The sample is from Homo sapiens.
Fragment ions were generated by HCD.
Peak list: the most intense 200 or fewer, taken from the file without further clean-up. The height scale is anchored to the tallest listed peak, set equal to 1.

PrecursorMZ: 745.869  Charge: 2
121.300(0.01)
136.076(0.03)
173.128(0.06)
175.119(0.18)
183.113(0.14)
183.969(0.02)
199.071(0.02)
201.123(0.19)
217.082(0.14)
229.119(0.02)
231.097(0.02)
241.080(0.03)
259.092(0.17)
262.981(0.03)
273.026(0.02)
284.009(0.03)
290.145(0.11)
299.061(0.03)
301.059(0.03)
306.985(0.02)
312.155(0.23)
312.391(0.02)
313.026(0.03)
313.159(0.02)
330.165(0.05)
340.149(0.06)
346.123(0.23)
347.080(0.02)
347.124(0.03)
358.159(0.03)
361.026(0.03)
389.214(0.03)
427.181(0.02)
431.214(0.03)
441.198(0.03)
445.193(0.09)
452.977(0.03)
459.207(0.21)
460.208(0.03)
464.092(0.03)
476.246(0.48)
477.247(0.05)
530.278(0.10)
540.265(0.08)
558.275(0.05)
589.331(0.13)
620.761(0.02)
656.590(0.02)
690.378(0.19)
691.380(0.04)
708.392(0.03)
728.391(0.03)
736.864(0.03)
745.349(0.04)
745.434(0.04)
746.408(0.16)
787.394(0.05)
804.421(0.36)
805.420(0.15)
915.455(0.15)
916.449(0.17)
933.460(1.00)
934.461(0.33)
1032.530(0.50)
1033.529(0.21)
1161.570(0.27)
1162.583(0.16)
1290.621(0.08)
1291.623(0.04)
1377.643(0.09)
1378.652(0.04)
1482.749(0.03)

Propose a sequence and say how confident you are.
{"LSEEVENTISVDR": 0.99}

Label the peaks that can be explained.
175.12  y1
290.15  y2
389.21  y3
476.25  y4
589.33  y5
690.38  y6
804.42  y7
933.46  y8
1032.53  y9
1161.57  y10
1290.62  y11
1377.64  y12
201.12  b2
330.17  b3
459.21  b4
558.28  b5
787.39  y7-NH3
915.46  y8-H2O
183.11  b2-H2O
312.16  b3-H2O
441.20  b4-H2O
540.27  b5-H2O
173.13  a2
431.21  a4
530.28  a5
736.86  parent-H2O^2+
199.07  int SE-H2O
217.08  int SE
229.12  int EV
231.10  int EE-CO
241.08  int EE-H2O
259.09  int EE
340.15  int EEV-H2O
346.12  int SEE
358.16  int EEV
445.19  int SEEV
313.16  b3-H2O M+1
347.12  int SEE M+1
460.21  b4 M+1
477.25  y4 M+1
691.38  y6 M+1
805.42  y7 M+1
934.46  y8 M+1
1033.53  y9 M+1
1291.62  y11 M+1
1378.65  y12 M+1

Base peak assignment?
Assignment for m/z 933.460: y8, i.e. the last 8 residues (ENTISVDR), charge 1+.

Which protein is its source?
Calpain-3 (CAPN3, P20807), residues 580 to 592.

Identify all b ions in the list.
b2, b3, b4 and b5.

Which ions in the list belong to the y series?
y1, y2, y3, y4, y5, y6, y7, y8, y9, y10, y11 and y12.